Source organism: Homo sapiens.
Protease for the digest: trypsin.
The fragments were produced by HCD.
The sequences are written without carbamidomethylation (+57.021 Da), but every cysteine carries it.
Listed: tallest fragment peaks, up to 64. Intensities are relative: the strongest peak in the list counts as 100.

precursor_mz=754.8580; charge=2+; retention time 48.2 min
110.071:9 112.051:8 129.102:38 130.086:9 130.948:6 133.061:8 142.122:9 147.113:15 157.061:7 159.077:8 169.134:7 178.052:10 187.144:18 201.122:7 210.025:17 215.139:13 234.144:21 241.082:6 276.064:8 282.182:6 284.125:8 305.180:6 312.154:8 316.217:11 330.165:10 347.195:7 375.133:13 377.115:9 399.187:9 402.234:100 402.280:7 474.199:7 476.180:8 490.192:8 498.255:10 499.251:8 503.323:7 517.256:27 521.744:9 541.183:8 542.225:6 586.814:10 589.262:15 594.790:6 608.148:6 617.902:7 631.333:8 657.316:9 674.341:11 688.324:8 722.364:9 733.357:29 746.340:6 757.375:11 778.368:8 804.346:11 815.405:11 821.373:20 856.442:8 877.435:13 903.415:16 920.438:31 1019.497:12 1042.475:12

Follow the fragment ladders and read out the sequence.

The precursor's neutral mass is 1507.701 Da, given m/z 754.8580 and charge 2+.

y ions: C-terminus first, starting mass water plus a proton (19.018):
y1 147.113: +128.095 = K
y2 234.144: +87.031 = S
y3 305.180: +71.036 = A
y4 402.234: +97.054 = P
y5 517.256: +115.022 = D
y6 674.341: +157.085 = R(+0.98)
y7 821.373: +147.032 = M(+15.99)
y8 920.438: +99.065 = V
y9 1019.497: +99.059 = V
MH+ exceeds the last y ion by 489.21, corresponding to an open gap

From a start of one proton (1.007), the b ions read from the N-terminal end:
b2 215.139: +214.132 = possibly L/I + T
b3 330.165: +115.026 = D
b4 490.192: +160.027 = C(+57.02)
b5 589.262: +99.070 = V
b6 688.324: +99.062 = V

Together the steps give [gap 214.132]DCVVM(+15.99)R(+0.98)DPASK, with each open stretch written as its mass.

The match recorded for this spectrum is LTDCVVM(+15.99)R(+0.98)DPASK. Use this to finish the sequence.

The gap of 214.132 is LT, calculated 214.132.
Whole peptide: calculated 1507.701 Da, measured 1507.701.

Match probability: 0.90
Fragment ions:
129.102  y1-H2O
130.086  y1-NH3
147.113  y1
187.144  a2
215.139  b2
234.144  y2
276.064  internal DC
284.125  internal DPA
305.180  y3
312.154  b3-H2O
330.165  b3
375.133  internal DCV
402.234  y4
474.199  internal DCVV
476.180  internal TDCV
490.192  b4
499.251  y5-H2O
517.256  y5
589.262  b5
657.316  y6-NH3
674.341  y6
688.324  b6
746.340  p-NH3^2
757.375  y7-CH4SO
804.346  y7-NH3
821.373  y7
856.442  y8-CH4SO
903.415  y8-NH3
920.438  y8
1019.497  y9